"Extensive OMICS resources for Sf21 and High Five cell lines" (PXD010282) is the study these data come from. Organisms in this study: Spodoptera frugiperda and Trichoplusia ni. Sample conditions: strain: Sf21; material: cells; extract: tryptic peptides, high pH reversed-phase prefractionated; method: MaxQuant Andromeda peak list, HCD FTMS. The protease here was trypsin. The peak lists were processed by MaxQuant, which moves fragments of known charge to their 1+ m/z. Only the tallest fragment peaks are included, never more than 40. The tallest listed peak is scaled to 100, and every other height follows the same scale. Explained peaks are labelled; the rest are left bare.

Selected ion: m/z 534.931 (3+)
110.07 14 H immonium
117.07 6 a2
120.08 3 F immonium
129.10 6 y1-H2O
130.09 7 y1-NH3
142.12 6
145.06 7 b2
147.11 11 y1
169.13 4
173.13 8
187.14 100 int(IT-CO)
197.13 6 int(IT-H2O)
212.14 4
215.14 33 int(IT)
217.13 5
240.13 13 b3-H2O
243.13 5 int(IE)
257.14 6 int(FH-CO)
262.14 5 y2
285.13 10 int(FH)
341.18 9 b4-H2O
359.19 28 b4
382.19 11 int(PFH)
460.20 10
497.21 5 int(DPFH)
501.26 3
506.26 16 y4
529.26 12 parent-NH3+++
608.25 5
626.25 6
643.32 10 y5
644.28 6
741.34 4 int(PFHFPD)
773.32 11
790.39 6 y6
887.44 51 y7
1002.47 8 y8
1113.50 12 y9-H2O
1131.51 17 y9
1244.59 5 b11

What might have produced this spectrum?
GSITIEDPFHFPDK (very strong, 99%)

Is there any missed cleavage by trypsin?
No missed sites.